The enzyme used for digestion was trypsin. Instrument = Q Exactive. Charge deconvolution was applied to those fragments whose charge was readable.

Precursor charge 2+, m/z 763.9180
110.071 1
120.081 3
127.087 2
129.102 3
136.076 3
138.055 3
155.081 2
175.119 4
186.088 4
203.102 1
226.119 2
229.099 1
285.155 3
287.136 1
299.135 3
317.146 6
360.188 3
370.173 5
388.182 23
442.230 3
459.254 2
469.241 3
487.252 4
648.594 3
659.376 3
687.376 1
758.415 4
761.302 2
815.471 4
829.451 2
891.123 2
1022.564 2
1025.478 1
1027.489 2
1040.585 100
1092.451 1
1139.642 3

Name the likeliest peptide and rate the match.
TTNAVPQGVASNIVR
Assignment confidence: firm, 99%

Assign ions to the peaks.
y1 175.119, int(NA) 186.088, b2 203.102, int(PQ) 226.119, int(NAV) 285.155, int(TNA) 287.136, b3-H2O 299.135, b3 317.146, a4 360.188, b4-H2O 370.173, b4 388.182, a5 459.254, b5-H2O 469.241, b5 487.252, y6 659.376, y8 815.471, y10-H2O 1022.564, y10 1040.585, y11 1139.642